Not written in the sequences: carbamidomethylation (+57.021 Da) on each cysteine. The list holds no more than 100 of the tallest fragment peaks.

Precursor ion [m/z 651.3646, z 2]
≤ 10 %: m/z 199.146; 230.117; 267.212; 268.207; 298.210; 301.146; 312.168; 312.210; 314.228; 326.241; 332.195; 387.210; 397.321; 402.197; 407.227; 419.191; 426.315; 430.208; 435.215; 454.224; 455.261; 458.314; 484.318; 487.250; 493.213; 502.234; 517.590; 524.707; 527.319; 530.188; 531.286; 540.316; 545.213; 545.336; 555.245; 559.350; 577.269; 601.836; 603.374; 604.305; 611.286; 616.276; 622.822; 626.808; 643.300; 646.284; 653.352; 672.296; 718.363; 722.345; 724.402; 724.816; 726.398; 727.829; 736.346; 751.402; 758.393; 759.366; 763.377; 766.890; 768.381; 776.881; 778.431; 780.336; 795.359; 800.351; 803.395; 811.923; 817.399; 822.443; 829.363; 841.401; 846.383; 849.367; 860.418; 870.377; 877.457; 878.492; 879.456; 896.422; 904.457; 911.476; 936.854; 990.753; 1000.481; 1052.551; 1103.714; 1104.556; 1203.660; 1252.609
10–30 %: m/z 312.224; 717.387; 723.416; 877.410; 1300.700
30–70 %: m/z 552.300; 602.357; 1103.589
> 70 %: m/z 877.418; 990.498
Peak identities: [(458.314, "y4"), (545.336, "y5"), (602.357, "y6"), (717.387, "y7"), (877.418, "y8"), (990.498, "y9"), (1103.589, "y10"), (552.300, "y10++"), (601.836, "y11++"), (199.146, "b2"), (312.224, "b3"), (430.208, "y8-H2O++"), (487.250, "y9-NH3++"), (326.241, "VLL internal"), (502.234, "LLCD internal")]
ID: VVLLCDGSGLIR
P(correct): 99%
PTMs: only the fixed ones
Formula: C56H100N16O17S
Calculated monoisotopic mass: 1300.7173 Da
Share of listed intensity explained: 49%
Bond coverage: 8 of 11
Source protein: Fumarylacetoacetate hydrolase family protein (xylX, A0A0H3C4T2)
Position in protein: 207-218
Protein's organism: Caulobacter vibrioides
Specificity: one end was not made by the enzyme
Residues the ladder does not order: G9-R12

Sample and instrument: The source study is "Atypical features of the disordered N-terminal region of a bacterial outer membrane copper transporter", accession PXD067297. Sample origin: Caulobacter vibrioides NA1000. Digestion of the proteins employed trypsin. Instrument | timsTOF Pro.